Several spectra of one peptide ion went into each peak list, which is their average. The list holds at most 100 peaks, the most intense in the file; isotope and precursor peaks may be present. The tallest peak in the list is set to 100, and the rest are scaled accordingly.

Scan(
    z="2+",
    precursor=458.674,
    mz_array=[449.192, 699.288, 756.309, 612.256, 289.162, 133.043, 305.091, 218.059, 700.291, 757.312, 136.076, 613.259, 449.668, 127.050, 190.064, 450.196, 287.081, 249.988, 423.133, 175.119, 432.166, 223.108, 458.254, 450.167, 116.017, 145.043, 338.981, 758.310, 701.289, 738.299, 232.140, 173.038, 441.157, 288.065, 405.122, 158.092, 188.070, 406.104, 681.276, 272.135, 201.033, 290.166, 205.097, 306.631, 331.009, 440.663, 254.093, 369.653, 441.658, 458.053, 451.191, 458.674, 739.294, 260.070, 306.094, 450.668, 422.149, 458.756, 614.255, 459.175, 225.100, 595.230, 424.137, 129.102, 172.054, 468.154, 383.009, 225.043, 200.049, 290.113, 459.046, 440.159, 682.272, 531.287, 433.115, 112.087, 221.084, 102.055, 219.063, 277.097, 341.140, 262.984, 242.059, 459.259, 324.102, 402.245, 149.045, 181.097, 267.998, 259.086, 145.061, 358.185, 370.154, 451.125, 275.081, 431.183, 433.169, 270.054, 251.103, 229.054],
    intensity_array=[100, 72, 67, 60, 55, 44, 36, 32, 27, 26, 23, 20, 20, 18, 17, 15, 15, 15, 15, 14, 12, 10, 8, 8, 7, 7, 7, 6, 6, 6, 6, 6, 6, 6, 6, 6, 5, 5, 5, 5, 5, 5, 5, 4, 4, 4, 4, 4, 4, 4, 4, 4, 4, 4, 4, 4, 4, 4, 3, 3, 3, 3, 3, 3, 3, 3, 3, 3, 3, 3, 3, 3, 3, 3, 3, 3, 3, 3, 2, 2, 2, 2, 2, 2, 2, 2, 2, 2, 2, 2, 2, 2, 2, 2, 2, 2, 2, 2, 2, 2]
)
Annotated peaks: imm. R-NH3 at 112.087; int GS-H2O at 127.050; a1 at 133.043; imm. Y at 136.076; int GS at 145.061; y1-NH3 at 158.092; y1 at 175.119; a2 at 190.064; b2-H2O at 200.049; b2 at 218.059; b2 M+1 at 219.063; int SY-CO at 223.108; y4++ at 225.100; y2 at 232.140; int SY at 251.103; y3-NH3 at 272.135; int C[Carbamidomethyl]GG at 275.081; a3 at 277.097; b3-H2O at 287.081; y3 at 289.162; y3 M+1 at 290.166; b3 at 305.091; b3 M+1 at 306.094; y5++ at 306.631; int YC[Carbamidomethyl] at 324.102; y6-H2O++ at 341.140; y7-H2O++ at 369.653; y7-H2O++ M+1 at 370.154; y4-H2O at 431.183; y4-NH3 at 432.166; y4-NH3 M+1 at 433.169; a4 at 440.159; y4 at 449.192; precursor-H2O++ at 449.668; precursor-H2O++ M+1 at 450.167; y4 M+1 at 450.196; precursor-H2O++ M+2 at 450.668; precursor++ at 458.674; precursor++ M+1 at 459.175; b4 at 468.154; y5-NH3 at 595.230; y5 at 612.256; y5 M+1 at 613.259; y5 M+2 at 614.255; y6-H2O at 681.276; y6-H2O M+1 at 682.272; y6 at 699.288; y6 M+1 at 700.291; y6 M+2 at 701.289; y7-H2O at 738.299; y7-H2O M+1 at 739.294; y7 at 756.309; y7 M+1 at 757.312; y7 M+2 at 758.310
Candidate: C[Carbamidomethyl]GSYC[Carbamidomethyl]GGR
Chance of being right: 99%
Mods: carbamidomethylation on C1 and carbamidomethylation on C5; Molecular formula: C34H53N13O13S2; Monoisotopic mass: 915.3327 Da; Matched intensity: 81%; Protein match: Keratin, type II cuticular Hb6 (KRT86, O43790); Location: 3-10; Organism: Homo sapiens; Order taken from the database: none

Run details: The analysed material came from Homo sapiens. Peptide fragmentation: HCD.